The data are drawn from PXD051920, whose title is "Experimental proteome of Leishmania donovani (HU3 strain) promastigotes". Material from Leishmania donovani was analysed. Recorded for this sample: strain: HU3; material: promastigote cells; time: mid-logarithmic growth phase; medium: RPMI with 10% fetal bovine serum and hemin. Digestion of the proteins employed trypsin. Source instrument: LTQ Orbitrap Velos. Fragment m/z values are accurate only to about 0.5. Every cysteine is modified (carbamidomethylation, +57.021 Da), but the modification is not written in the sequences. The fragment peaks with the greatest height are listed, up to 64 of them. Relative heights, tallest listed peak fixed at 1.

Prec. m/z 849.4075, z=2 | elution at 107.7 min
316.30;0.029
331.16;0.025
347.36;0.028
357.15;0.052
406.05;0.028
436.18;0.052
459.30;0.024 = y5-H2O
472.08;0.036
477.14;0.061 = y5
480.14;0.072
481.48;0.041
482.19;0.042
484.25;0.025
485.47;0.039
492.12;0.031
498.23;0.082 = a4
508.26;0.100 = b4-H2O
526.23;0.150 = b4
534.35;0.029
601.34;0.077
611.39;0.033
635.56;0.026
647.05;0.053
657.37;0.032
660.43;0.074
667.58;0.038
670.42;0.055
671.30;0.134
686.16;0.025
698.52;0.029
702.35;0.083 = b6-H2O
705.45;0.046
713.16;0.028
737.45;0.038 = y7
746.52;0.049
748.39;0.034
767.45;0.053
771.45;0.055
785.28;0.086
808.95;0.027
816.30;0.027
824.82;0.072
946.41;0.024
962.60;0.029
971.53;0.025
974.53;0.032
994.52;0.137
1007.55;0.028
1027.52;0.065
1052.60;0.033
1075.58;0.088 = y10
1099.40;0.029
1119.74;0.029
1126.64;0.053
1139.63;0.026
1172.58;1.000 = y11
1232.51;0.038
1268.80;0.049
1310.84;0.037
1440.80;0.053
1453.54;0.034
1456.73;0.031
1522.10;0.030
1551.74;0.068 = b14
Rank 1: [+42.0106]-MNTHPPQLMEATSAK (confidence 99%)
Formula: C71H116N20O24S2
Error: +5.4 ppm
Explained intensity: 42%
Cleavages seen: 5 of 14